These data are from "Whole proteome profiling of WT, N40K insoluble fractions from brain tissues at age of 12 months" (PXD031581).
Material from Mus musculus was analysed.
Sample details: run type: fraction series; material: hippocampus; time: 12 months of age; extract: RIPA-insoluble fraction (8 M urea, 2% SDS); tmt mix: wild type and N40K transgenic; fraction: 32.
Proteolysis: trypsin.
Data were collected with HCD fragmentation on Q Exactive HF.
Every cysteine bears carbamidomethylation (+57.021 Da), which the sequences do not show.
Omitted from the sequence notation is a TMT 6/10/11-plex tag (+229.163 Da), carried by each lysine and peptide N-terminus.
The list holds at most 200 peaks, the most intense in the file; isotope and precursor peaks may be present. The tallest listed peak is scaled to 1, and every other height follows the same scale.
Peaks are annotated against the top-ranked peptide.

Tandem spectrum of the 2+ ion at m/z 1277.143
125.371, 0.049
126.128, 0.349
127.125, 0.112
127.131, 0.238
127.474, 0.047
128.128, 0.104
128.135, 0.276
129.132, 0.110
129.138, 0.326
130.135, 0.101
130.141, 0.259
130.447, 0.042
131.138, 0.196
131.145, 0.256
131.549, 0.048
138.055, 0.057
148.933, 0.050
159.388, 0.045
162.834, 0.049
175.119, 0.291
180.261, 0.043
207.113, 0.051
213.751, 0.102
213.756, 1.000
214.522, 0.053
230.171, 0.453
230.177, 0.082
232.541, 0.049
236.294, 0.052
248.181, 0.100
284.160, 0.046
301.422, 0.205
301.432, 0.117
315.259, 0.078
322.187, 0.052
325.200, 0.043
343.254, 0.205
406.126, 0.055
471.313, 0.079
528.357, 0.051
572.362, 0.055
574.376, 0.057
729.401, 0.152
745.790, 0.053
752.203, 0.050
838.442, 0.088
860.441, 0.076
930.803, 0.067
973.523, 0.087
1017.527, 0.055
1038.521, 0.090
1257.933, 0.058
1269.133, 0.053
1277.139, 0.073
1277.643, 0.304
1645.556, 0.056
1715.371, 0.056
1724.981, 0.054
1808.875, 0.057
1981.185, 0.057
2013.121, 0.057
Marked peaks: 126.128 tag reporter, 127.125 tag reporter, 127.131 tag reporter, 128.128 tag reporter, 128.135 tag reporter, 129.132 tag reporter, 129.138 tag reporter, 130.135 tag reporter, 130.141 tag reporter, 131.138 tag reporter, 131.145 tag reporter, 175.119 y1, 230.171 cleaved tag, 315.259 a1, 322.187 y2, 343.254 b1, 471.313 b2, 572.362 a3, 729.401 b4, 838.442 y7, 860.441 b5, 973.523 b6, 1038.521 y9, 1277.139 parent 2+
Candidates, best first:
1) LQEEMLQREEAESTLQSFR: 0.99
Formula: C105[13C]4H178N29[15N]O38S; From protein: Vimentin (Vim, P20152); Stretches of unproven order: Q7-E10, A11-E12, S13-S17